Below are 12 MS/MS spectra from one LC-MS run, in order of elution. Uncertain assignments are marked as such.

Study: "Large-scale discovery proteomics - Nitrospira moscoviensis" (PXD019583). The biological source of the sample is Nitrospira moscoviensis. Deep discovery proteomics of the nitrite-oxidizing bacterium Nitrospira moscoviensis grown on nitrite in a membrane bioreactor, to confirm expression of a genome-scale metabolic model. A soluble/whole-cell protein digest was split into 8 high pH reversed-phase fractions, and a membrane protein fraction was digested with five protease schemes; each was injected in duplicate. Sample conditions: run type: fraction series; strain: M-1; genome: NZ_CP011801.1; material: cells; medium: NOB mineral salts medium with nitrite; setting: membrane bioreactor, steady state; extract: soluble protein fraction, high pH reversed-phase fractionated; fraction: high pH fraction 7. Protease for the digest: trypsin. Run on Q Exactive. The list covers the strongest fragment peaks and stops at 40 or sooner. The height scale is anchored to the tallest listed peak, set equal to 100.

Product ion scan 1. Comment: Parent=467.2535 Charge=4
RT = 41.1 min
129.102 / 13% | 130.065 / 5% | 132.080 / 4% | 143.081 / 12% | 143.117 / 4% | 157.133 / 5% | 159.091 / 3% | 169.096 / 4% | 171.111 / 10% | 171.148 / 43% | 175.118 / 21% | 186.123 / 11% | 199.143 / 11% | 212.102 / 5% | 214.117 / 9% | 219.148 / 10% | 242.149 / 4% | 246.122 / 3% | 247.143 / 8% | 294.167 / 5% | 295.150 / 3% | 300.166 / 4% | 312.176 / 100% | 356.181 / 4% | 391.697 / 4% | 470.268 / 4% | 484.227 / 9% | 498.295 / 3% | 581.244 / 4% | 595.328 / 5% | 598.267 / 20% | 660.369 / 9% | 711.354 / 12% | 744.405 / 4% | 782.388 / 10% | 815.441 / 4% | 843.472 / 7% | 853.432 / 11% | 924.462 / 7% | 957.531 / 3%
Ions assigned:
y1 +R 175.118
y2 +H 312.176
y4 +GN[Deamidated] 484.227
y5 +N 598.267
y6 +L 711.354
y6^2+ 356.181
y7 +A 782.388
y7^2+ 391.697
y8 +A 853.432
y9 +A 924.462
b2 +VV 199.143
b5 +GKN 498.295
b8 +PTF 843.472
y2-H2O 294.167
y2-NH3 295.150
y5-NH3 581.244
a2 171.148
internal AA 143.081
internal VA-CO 143.117
internal VA 171.111
internal GK 186.123
internal NP 212.102
internal AAA 214.117
internal FV-CO 219.148
internal VAA 242.149
internal FV 247.143
internal GKN 300.166
Top candidate: VVGKNPTFVAAALNGN[Deamidated]HR, 98%
Precursor error: -3.1 ppm
Explained intensity: 84%
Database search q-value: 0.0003
Species: Nitrospira moscoviensis

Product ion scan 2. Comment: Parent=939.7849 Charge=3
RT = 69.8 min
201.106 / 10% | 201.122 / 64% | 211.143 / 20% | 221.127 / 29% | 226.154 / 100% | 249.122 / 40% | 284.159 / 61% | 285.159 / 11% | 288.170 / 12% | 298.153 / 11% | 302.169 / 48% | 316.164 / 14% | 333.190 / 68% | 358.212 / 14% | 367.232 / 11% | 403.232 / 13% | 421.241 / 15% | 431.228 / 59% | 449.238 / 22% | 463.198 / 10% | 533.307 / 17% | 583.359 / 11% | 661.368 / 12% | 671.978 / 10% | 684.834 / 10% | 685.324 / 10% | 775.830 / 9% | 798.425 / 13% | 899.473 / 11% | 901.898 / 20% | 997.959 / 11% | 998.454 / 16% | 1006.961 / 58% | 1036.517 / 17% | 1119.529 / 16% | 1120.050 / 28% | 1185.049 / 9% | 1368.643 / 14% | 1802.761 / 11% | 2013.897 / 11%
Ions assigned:
y2 +WK 333.190
y4 +SI 533.307
y5 +Q 661.368
y6 +H 798.425
y7 +T 899.473
y8 +H 1036.517
y12 1368.643
y12^2+ 684.834
y16 1802.761
y16^2+ 901.898
y18^2+ +PI 1006.961
y20^2+ +PK 1119.529
y21^2+ +M 1185.049
b2 +TV 201.122
b3 +T 302.169
b4 +F 449.238
y2-NH3 316.164
y18-H2O^2+ 997.959
y18-NH3^2+ 998.454
b3-H2O 284.159
b4-H2O 431.228
a4 421.241
internal PI 211.143
internal TF-CO 221.127
internal PK 226.154
internal TF 249.122
internal PIF 358.212
internal PKPIF 583.359
Top candidate: TVTFMPKPIFGDN[Deamidated]GSGMHTHQSIWK, 95%
Precursor error: -3.0 ppm
Explained intensity: 84%
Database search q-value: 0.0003
Species: Nitrospira moscoviensis

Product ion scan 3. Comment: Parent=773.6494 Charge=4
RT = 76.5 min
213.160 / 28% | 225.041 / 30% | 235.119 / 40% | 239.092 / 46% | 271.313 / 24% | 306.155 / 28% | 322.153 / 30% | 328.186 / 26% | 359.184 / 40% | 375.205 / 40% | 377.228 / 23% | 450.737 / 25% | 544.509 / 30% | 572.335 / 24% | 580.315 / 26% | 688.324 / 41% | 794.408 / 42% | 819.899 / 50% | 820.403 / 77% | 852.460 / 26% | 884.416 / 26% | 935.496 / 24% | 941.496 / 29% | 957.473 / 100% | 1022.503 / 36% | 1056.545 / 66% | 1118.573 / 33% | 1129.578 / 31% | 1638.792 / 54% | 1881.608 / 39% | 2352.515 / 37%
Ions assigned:
y6 794.408
y7 +Y 957.473
y8 +V 1056.545
y13 1638.792
y13^2+ 819.899
b9 935.496
b7-H2O^2+ 359.184
y13^2+ isotope 820.403
Top candidate: QAGLLDHVTLPAVHPSNFHVYNQYTIR via the M+1 peak, 55%

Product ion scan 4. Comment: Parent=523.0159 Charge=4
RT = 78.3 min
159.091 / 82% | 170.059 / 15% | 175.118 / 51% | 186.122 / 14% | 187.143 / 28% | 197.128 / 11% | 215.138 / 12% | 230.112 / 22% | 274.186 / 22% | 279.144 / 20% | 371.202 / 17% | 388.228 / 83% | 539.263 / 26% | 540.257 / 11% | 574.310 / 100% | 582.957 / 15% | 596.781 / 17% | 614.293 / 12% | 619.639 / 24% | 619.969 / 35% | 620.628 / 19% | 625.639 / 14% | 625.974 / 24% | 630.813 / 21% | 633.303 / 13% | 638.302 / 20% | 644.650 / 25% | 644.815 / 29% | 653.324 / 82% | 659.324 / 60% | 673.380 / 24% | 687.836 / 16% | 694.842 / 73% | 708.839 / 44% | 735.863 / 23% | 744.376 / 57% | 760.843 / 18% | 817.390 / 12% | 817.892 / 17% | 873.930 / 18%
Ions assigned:
y1 +R 175.118
y2 +V 274.186
y3 +N 388.228
y4 +W 574.310
y5 +V 673.380
y13^2+ 760.843
y14^2+ +I 817.390
y15^2+ +L 873.930
b2 +IT 215.138
y3-NH3 371.202
y4-NH3^2+ 279.144
b2-H2O 197.128
a2 187.143
internal TQ 230.112
imm. W 159.091
y14^2+ isotope 817.892
Top candidate: ITQLIEQVNPGGQVWNVR plus a calcium ion in place of two protons (+37.947 Da), site not determined, 90%

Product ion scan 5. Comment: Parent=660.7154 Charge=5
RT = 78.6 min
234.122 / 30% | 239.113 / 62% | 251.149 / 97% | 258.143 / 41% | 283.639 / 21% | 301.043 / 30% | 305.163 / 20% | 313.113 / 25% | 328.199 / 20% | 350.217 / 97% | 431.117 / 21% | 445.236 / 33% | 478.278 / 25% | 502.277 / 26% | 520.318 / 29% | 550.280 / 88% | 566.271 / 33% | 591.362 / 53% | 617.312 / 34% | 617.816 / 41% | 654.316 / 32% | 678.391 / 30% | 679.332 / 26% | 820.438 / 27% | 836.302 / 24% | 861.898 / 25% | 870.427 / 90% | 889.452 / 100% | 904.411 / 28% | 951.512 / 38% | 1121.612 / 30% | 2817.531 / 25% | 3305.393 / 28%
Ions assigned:
y4 550.280
y5 +E 679.332
y7 +PI 889.452
y7^2+ 445.236
b2 +IH 251.149
b3 +V 350.217
b5 +IG 520.318
b6 +A 591.362
b7 +S 678.391
internal EK 258.143
Top candidate: IHVIGASNEQN[Deamidated]GM[Oxidation]FSVEKHEWPIEPFMR, 70% or IHVIGASN[Deamidated]EQNGM[Oxidation]FSVEKHEWPIEPFMR, 10%
Species: Nitrospira moscoviensis

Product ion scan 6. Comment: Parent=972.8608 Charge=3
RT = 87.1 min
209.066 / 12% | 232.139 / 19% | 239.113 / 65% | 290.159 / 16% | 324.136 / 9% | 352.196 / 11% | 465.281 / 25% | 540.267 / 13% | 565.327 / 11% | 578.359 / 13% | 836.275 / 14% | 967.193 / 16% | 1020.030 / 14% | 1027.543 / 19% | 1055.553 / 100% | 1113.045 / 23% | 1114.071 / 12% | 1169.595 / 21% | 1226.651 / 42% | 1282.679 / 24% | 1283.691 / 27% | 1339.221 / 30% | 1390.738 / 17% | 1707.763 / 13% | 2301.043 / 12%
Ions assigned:
y2 +GR 232.139
y9 1027.543
y18^2+ 1020.030
y19^2+ +A 1055.553
y20^2+ +D 1113.045
y21^2+ +I 1169.595
y23^2+ +LI 1282.679
y24^2+ +L 1339.221
b2 +HT 239.113
b3 +L 352.196
b4 +L 465.281
b5 +I 578.359
Top candidate: HTLLIIDAPIRGWETTAPQQLSLEGR via the M+1 peak, 90%
Explained intensity: 63%
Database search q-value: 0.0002
Species: Nitrospira moscoviensis

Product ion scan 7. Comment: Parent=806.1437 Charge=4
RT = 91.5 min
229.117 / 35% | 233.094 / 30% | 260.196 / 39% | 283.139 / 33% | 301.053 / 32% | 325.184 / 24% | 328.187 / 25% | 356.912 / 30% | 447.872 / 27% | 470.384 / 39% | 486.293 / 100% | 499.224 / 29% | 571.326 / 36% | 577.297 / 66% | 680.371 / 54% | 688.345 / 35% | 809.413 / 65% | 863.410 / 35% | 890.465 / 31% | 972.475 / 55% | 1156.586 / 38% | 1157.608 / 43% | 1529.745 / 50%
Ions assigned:
y2 +LK 260.196
y4 +PE 486.293
y6 +GH 680.371
y7 +E 809.413
y8 +Y 972.475
y10 +AL 1156.586
y14 1529.745
b2 +MT 233.094
internal PGQ 283.139
internal PGIG 325.184
internal PGIGFV 571.326
Top candidate: MTPGIGFVFPGQGSQSVGMGQALYEGHPELK via the M+2 peak, 90%
Explained intensity: 55%
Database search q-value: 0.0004
Species: Nitrospira moscoviensis

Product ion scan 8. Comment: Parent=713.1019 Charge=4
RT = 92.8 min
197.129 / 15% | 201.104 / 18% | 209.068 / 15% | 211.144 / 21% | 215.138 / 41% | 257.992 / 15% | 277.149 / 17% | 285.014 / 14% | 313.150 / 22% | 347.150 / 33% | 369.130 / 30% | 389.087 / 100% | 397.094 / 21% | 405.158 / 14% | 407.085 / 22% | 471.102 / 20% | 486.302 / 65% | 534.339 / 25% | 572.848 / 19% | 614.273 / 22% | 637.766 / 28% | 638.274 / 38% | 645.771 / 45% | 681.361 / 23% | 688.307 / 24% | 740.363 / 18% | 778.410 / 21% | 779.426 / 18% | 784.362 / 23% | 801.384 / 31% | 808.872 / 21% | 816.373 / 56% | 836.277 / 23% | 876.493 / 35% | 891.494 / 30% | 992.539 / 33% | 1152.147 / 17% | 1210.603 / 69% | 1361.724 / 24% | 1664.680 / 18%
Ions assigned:
y4 486.302
y7 +YNI 876.493
b10^2+ 645.771
b13^2+ +LLD 816.373
Top candidate: GRWEM[Oxidation]AHYQDLLDIPMYNIPTIR via the M+1 peak, 55%

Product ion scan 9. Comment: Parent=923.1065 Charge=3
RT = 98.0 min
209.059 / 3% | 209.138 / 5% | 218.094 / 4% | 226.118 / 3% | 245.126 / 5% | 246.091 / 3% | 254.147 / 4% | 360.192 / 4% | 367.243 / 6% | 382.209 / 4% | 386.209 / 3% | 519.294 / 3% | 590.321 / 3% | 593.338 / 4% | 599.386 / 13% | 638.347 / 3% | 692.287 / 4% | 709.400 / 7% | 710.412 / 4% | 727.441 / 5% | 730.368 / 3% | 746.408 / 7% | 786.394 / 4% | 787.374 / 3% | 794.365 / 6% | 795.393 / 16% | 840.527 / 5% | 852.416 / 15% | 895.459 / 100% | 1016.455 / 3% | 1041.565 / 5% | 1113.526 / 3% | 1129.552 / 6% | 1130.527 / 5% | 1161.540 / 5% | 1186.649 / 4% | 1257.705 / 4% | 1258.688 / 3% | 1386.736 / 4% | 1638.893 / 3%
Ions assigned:
y7 794.365
b6 709.400
y7-CH4SO 730.368
y11-NH3 1161.540
a2 209.138
Top candidate: HVPVYIPAFTDSEMGLDVGTWAM[Oxidation]GR via the M+2 peak, 40%

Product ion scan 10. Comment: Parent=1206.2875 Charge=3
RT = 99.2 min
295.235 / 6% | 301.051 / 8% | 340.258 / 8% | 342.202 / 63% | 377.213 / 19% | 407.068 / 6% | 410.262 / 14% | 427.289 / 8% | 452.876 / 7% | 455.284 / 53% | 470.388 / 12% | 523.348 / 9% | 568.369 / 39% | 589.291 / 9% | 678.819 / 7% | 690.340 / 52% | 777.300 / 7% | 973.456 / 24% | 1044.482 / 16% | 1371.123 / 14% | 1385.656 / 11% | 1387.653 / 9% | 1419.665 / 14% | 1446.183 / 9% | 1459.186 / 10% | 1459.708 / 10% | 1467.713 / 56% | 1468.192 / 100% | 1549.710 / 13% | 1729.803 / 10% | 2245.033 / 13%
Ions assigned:
y3 +TTR 377.213
y5 +PD 589.291
y6 +T 690.340
y9 +PAD 973.456
y10 +A 1044.482
y14 1385.656
y18 1729.803
y29^2+ 1467.713
b3 +LLD 342.202
b4 +L 455.284
b5 +L 568.369
y29-NH3^2+ 1459.186
a4 427.289
internal LLL 340.258
Top candidate: LLDLLLPPPPPRPGFFDTAGDAAAQAPADTPDTTR via the M+2 peak, 65% or LLDLLLPPPPPRPGFFDTAGDAAAQ[Deamidated]APADTPDTTR via the M+1 peak, 25%
Species: Nitrospira moscoviensis

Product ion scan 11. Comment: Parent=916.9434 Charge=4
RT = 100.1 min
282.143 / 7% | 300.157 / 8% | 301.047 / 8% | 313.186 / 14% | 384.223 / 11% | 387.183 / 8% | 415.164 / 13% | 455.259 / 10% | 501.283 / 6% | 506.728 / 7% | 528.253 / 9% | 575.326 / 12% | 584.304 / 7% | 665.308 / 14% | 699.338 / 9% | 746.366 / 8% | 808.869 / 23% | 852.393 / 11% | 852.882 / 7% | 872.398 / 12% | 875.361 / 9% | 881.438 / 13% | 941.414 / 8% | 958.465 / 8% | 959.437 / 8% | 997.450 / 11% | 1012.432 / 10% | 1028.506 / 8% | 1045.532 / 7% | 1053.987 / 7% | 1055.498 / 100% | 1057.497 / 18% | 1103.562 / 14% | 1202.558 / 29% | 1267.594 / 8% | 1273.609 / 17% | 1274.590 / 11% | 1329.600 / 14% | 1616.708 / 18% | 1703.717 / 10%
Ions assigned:
y5 699.338
y8 +STA 958.465
y9 +P 1055.498
y9^2+ 528.253
y10 +F 1202.558
y11 +A 1273.609
b3 +ALQ 313.186
b4 +A 384.223
b5 +A 455.259
b6 +E 584.304
b9 +C[Carbamidomethyl]GA 872.398
b10 +S 959.437
b14 1329.600
b10-H2O 941.414
b11-H2O 1012.432
internal AID 300.157
internal SAID 387.183
Top candidate: ALQAAEC[Carbamidomethyl]GASAIDAIVLSTTSPDM[Oxidation]AFPSTAC[Carbamidomethyl]HVQR via the M+2 peak, 90%
Explained intensity: 53%
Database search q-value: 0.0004
Species: Nitrospira moscoviensis

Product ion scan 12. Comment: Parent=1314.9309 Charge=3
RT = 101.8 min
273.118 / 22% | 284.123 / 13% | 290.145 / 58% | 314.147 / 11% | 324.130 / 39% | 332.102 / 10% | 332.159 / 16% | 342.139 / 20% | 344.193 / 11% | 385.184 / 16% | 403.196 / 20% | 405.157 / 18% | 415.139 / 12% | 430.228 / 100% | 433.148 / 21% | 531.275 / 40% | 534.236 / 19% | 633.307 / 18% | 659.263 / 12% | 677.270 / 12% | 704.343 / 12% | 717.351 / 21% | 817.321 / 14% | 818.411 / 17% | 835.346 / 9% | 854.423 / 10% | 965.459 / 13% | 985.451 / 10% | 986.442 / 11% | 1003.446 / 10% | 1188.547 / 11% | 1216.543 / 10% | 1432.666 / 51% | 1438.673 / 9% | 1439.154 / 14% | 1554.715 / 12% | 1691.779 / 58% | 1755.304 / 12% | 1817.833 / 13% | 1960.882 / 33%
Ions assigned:
y4 430.228
y5 +T 531.275
y6 +W 717.351
y7 +T 818.411
y8 +F 965.459
y13 1432.666
y16 +GTT 1691.779
y19 +PGN[Deamidated] 1960.882
y29^2+ 1438.673
b4 273.118
b5 +C[Carbamidomethyl] 433.148
b7 +PF 677.270
b9 +SA 835.346
b5-H2O 415.139
b7-H2O 659.263
b9-H2O 817.321
internal PDA 284.123
internal PFS-H2O 314.147
internal GGGC[Carbamidomethyl] 332.102
internal PFS 332.159
internal TGGK 344.193
internal WTP 385.184
internal PFSA 403.196
internal C[Carbamidomethyl]PF 405.157
internal PFSAM 534.236
internal PFSAMV 633.307
Top candidate: TGGGC[Carbamidomethyl]PFSAMVAEMGLATGGKPGN[Deamidated]GTTPGPSEFTWTPDAK via the M+2 peak, 90%
Explained intensity: 71%
Species: Nitrospira moscoviensis